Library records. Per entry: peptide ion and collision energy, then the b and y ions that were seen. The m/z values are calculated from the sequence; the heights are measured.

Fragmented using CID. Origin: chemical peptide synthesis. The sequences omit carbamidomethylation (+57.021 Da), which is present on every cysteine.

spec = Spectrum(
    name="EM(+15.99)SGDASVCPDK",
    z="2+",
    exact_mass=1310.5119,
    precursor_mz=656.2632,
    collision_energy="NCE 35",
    peakList=[
    (262.14,2,"y2"),
    (277.09,3,"b2"),
    (359.19,59,"y3"),
    (518.22,40,"y10^2"),
    (519.22,100,"y4"),
    (536.17,4,"b5"),
    (607.20,10,"b6"),
    (618.29,19,"y5"),
    (694.23,1,"b7"),
    (705.32,54,"y6"),
    (776.36,32,"y7"),
    (793.30,5,"b8"),
    (891.39,5,"y8"),
    (948.41,7,"y9"),
    (953.33,8,"b9"),
    (1035.44,23,"y10"),
    (1165.41,2,"b11")
]
)

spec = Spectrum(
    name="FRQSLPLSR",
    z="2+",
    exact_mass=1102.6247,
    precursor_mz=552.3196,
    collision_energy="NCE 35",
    peakList=[
    (175.12,19,"y1"),
    (236.65,1,"y4^2"),
    (262.15,6,"y2"),
    (304.18,30,"b2"),
    (365.21,6,"b6^2"),
    (375.24,3,"y3"),
    (400.73,3,"y7^2"),
    (421.75,3,"b7^2"),
    (432.24,8,"b3"),
    (465.26,6,"b8^2"),
    (472.29,73,"y4"),
    (478.79,10,"y8^2"),
    (519.27,32,"b4"),
    (585.37,18,"y5"),
    (632.35,57,"b5"),
    (672.40,41,"y6"),
    (729.40,4,"b6"),
    (800.46,100,"y7"),
    (842.49,35,"b7"),
    (929.52,38,"b8"),
    (956.56,4,"y8")
]
)

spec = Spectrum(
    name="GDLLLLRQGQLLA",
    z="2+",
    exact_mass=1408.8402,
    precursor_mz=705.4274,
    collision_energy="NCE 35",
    peakList=[
    (316.22,2,"y3"),
    (399.22,1,"b4"),
    (444.28,1,"y4"),
    (501.30,1,"y5"),
    (512.31,3,"b5"),
    (547.82,11,"b10^2"),
    (604.36,74,"b11^2"),
    (625.39,5,"b6"),
    (629.36,5,"y6"),
    (660.90,100,"b12^2"),
    (676.92,3,"y12^2"),
    (781.49,9,"b7"),
    (785.46,7,"y7"),
    (898.55,5,"y8"),
    (909.55,4,"b8"),
    (966.57,3,"b9"),
    (1011.63,3,"y9"),
    (1094.63,9,"b10"),
    (1207.72,6,"b11")
]
)

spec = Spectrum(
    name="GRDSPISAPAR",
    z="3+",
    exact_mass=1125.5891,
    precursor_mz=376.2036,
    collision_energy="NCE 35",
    peakList=[
    (172.11,9,"y3^2"),
    (207.63,3,"y4^2"),
    (246.16,2,"y2"),
    (251.14,21,"y5^2"),
    (257.12,15,"b5^2"),
    (313.67,100,"b6^2"),
    (343.21,46,"y3"),
    (356.21,2,"y7^2"),
    (357.18,14,"b7^2"),
    (392.70,39,"b8^2"),
    (414.25,11,"y4"),
    (441.23,3,"b9^2"),
    (457.24,12,"y9^2"),
    (476.75,1,"b10^2"),
    (501.28,66,"y5"),
    (513.24,7,"b5"),
    (626.33,15,"b6"),
    (713.36,2,"b7"),
    (784.39,1,"b8")
]
)

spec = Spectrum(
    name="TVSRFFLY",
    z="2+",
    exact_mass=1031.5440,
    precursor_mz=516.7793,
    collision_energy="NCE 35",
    peakList=[
    (182.08,42,"y1"),
    (201.12,16,"b2"),
    (288.16,2,"b3"),
    (295.17,22,"y2"),
    (296.17,3,"b5^2"),
    (369.70,4,"b6^2"),
    (416.72,2,"y6^2"),
    (426.24,21,"b7^2"),
    (442.23,4,"y3"),
    (444.26,6,"b4"),
    (466.26,1,"y7^2"),
    (589.30,3,"y4"),
    (591.32,6,"b5"),
    (738.39,31,"b6"),
    (745.40,2,"y5"),
    (832.44,71,"y6"),
    (851.48,100,"b7")
]
)

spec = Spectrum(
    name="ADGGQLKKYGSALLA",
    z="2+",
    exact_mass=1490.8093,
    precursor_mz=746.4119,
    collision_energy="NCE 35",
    peakList=[
    (301.11,2,"b4"),
    (316.22,1,"y3"),
    (411.74,5,"y8^2"),
    (429.17,6,"b5"),
    (474.29,2,"y5"),
    (481.26,2,"b9^2"),
    (531.31,2,"y6"),
    (532.33,1,"y10^2"),
    (542.26,9,"b6"),
    (553.29,4,"b11^2"),
    (588.80,6,"b12^2"),
    (596.36,2,"y11^2"),
    (624.87,5,"y12^2"),
    (645.35,52,"b13^2"),
    (653.38,95,"y13^2"),
    (670.35,10,"b7"),
    (694.38,5,"y7"),
    (701.89,100,"b14^2"),
    (710.89,20,"y14^2"),
    (798.45,8,"b8"),
    (822.47,11,"y8"),
    (950.57,10,"y9"),
    (961.51,12,"b9"),
    (1018.53,5,"b10"),
    (1063.65,4,"y10"),
    (1105.56,4,"b11"),
    (1176.60,5,"b12"),
    (1289.68,2,"b13"),
    (1305.75,1,"y13")
]
)

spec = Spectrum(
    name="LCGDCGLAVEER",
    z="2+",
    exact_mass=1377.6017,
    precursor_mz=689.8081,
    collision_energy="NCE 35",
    peakList=[
    (274.12,20,"b2"),
    (304.16,18,"y2"),
    (331.14,4,"b3"),
    (358.70,2,"y6^2"),
    (433.20,54,"y3"),
    (446.17,19,"b4"),
    (467.23,1,"y8^2"),
    (524.74,7,"y9^2"),
    (532.27,34,"y4"),
    (553.25,2,"y10^2"),
    (603.31,58,"y5"),
    (606.20,8,"b5"),
    (633.27,56,"y11^2"),
    (663.22,9,"b6"),
    (716.39,8,"y6"),
    (773.42,32,"y7"),
    (776.31,23,"b7"),
    (847.34,14,"b8"),
    (933.45,40,"y8"),
    (946.41,28,"b9"),
    (1048.47,10,"y9"),
    (1075.45,8,"b10"),
    (1105.49,100,"y10"),
    (1204.50,5,"b11"),
    (1265.52,2,"y11")
]
)

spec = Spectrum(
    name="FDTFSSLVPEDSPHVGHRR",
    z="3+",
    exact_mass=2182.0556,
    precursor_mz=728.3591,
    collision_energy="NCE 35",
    peakList=[
    (263.10,6,"b2"),
    (364.15,8,"b3"),
    (429.74,2,"y7^2"),
    (468.28,1,"y3"),
    (473.26,18,"y8^2"),
    (511.22,4,"b4"),
    (525.30,1,"y4"),
    (530.77,3,"y9^2"),
    (595.29,3,"y10^2"),
    (598.25,6,"b5"),
    (624.37,2,"y5"),
    (643.82,79,"y11^2"),
    (685.28,6,"b6"),
    (693.36,42,"y12^2"),
    (749.90,35,"y13^2"),
    (780.35,5,"b14^2"),
    (793.41,54,"y14^2"),
    (798.37,9,"b7"),
    (829.89,2,"b15^2"),
    (836.93,100,"y15^2"),
    (897.44,13,"b8"),
    (910.46,44,"y16^2"),
    (945.51,2,"y8"),
    (960.99,52,"y17^2"),
    (1004.98,1,"b18^2"),
    (1018.50,8,"y18^2"),
    (1238.56,1,"b11")
]
)

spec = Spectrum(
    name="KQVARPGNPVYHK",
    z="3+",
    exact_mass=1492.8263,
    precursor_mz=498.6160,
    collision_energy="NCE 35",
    peakList=[
    (284.17,2,"y2"),
    (447.24,3,"y3"),
    (456.24,7,"y8^2"),
    (474.77,1,"b9^2"),
    (524.31,2,"b10^2"),
    (546.30,2,"y4"),
    (569.81,8,"y10^2"),
    (605.84,9,"b11^2"),
    (619.34,31,"y11^2"),
    (643.36,1,"y5"),
    (674.37,87,"b12^2"),
    (683.37,100,"y12^2")
]
)